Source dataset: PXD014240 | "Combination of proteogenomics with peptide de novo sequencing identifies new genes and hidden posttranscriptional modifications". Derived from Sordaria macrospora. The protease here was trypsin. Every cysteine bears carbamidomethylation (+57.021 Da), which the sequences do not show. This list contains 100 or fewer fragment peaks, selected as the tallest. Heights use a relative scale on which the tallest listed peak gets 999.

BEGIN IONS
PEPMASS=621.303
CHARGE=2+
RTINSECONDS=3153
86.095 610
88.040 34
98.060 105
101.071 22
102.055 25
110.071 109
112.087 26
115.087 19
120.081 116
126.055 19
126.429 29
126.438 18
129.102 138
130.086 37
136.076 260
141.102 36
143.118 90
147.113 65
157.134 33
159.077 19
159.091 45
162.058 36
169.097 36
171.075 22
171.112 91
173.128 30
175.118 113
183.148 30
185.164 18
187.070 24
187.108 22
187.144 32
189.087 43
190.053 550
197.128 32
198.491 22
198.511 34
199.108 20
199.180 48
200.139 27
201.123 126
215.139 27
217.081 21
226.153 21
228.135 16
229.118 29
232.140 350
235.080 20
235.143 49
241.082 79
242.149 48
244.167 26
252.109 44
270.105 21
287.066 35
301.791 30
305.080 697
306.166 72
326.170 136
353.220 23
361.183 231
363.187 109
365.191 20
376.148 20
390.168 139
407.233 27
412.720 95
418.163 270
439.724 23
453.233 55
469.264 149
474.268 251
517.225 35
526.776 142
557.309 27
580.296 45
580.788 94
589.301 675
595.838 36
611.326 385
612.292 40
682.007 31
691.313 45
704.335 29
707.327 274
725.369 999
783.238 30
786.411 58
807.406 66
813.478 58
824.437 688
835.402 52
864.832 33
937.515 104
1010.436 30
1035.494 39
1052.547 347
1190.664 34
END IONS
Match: [Acetyl]-M[Oxidation]DLVNHLEGR
ID confidence: 99%
Could also be: none close
PTMs: acetylation on the N-terminus and oxidation on M1
Monoisotopic mass: 1240.5870 Da
Explained intensity: 73%
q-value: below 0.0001
Protein: ATP phosphoribosyltransferase (SMACR_02770, A0A8S8ZZE3)
Location: 1-10
Residues the ladder does not order: none
Peak assignments:
175.118 y1 +R
232.140 y2 +G
361.183 y3 +E
474.268 y4 +L
611.326 y5 +H
306.166 y5++
725.369 y6 +N
363.187 y6++
824.437 y7 +V
412.720 y7++
937.515 y8 +L
469.264 y8++
1052.547 y9 +D
526.776 y9++
190.053 b1 +[Acetyl]-M[Oxidation]
305.080 b2 +D
418.163 b3 +L
517.225 b4 +V
807.406 y7-NH3
241.082 b2-CH4SO
287.066 b2-H2O
453.233 b4-CH4SO
704.335 b6-CH4SO
162.058 a1
390.168 a3
589.301 parent-CH4SO++
612.292 parent-H2O++
159.077 internal-EG-CO
187.070 internal-EG
201.123 internal-DL-CO
229.118 internal-DL
252.109 internal-NH
365.191 internal-NHL
86.095 immonium L/I
88.040 immonium D
102.055 immonium E
110.071 immonium H
112.087 immonium R-NH3